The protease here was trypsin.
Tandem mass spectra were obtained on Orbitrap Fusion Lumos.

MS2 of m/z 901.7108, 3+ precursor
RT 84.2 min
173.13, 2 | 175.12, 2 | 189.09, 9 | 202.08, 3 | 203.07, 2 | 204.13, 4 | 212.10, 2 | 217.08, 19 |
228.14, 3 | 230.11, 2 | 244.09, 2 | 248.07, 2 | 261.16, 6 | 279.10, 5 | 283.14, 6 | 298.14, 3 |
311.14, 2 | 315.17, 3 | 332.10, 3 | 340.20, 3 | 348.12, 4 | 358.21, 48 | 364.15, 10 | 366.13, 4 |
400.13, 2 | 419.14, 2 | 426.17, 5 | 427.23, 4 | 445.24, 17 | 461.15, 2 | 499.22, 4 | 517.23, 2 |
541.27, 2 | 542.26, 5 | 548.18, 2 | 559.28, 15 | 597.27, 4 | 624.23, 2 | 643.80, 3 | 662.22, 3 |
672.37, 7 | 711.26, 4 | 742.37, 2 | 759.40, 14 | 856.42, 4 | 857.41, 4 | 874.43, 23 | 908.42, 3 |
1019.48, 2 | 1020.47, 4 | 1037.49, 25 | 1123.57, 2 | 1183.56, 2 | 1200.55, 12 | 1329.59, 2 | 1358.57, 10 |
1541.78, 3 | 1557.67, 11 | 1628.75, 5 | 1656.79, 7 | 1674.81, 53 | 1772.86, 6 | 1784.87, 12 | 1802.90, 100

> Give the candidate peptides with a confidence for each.
1. SEFYDSLNSC[Carbamidomethyl]GNEYYDSLNSPGGK (firm)

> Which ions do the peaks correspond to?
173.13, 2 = none | 175.12, 2 = none | 189.09, 9 = a2 | 202.08, 3 = int. NS | 203.07, 2 = int. DS | 204.13, 4 = y2 | 212.10, 2 = int. PGG | 217.08, 19 = b2 |
228.14, 3 = int. LN | 230.11, 2 = none | 244.09, 2 = int. NE | 248.07, 2 = int. SC[Carbamidomethyl] | 261.16, 6 = y3 | 279.10, 5 = int. YD | 283.14, 6 = int. FY-CO | 298.14, 3 = none |
311.14, 2 = int. FY | 315.17, 3 = int. SLN | 332.10, 3 = int. C[Carbamidomethyl]GN | 340.20, 3 = y4-H2O | 348.12, 4 = int. YDS-H2O | 358.21, 48 = y4 | 364.15, 10 = b3 | 366.13, 4 = int. YDS |
400.13, 2 = none | 419.14, 2 = none | 426.17, 5 = int. FYD | 427.23, 4 = y5-H2O | 445.24, 17 = y5 | 461.15, 2 = int. C[Carbamidomethyl]GNE | 499.22, 4 = none | 517.23, 2 = none |
541.27, 2 = y6-H2O | 542.26, 5 = y6-NH3 | 548.18, 2 = none | 559.28, 15 = y6 | 597.27, 4 = none | 624.23, 2 = b5-H2O | 643.80, 3 = none | 662.22, 3 = none |
672.37, 7 = y7 | 711.26, 4 = b6-H2O | 742.37, 2 = y8-NH3 | 759.40, 14 = y8 | 856.42, 4 = y9-H2O | 857.41, 4 = y9-NH3 | 874.43, 23 = y9 | 908.42, 3 = none |
1019.48, 2 = y10-H2O | 1020.47, 4 = y10-NH3 | 1037.49, 25 = y10 | 1123.57, 2 = none | 1183.56, 2 = none | 1200.55, 12 = y11 | 1329.59, 2 = y12 | 1358.57, 10 = none |
1541.78, 3 = none | 1557.67, 11 = none | 1628.75, 5 = none | 1656.79, 7 = none | 1674.81, 53 = none | 1772.86, 6 = none | 1784.87, 12 = none | 1802.90, 100 = none

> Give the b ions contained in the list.
b2 and b3.

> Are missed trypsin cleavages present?
No missed sites.